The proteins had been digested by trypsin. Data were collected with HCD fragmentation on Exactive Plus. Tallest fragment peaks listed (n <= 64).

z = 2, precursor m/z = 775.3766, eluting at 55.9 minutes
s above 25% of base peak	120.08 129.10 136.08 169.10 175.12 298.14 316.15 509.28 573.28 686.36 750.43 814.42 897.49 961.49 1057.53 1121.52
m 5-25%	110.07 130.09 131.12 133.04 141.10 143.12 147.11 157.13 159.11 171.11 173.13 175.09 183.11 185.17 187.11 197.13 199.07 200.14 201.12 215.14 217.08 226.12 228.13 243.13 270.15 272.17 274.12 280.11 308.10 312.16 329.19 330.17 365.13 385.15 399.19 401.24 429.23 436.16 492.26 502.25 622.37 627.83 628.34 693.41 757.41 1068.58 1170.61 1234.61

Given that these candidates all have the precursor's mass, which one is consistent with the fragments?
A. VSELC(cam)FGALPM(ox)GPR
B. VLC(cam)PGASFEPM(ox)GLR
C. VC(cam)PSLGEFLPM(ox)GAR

A.

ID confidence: firm
Fragment ions:
* 120.08 = imm F
* 133.04 = imm C(cam)
* 159.11 = a2
* 169.10 = b2-H2O
* 175.12 = y1
* 187.11 = b2
* 199.07 = internal SE-H2O
* 215.14 = internal EL-CO
* 217.08 = internal SE
* 243.13 = internal EL
* 272.17 = y2
* 274.12 = internal LC(cam)
* 280.11 = internal C(cam)F-CO
* 298.14 = b3-H2O
* 308.10 = internal C(cam)F
* 312.16 = internal SEL-H2O
* 316.15 = b3
* 329.19 = y3
* 330.17 = internal SEL
* 365.13 = internal C(cam)FG
* 401.24 = a4
* 429.23 = b4
* 436.16 = internal C(cam)FGA
* 509.28 = y5-CH4SO
* 573.28 = y5
* 622.37 = y6-CH4SO
* 686.36 = y6
* 693.41 = y7-CH4SO
* 750.43 = y8-CH4SO
* 757.41 = y7
* 814.42 = y8
* 897.49 = y9-CH4SO
* 961.49 = y9
* 1057.53 = y10-CH4SO
* 1121.52 = y10
* 1170.61 = y11-CH4SO
* 1234.61 = y11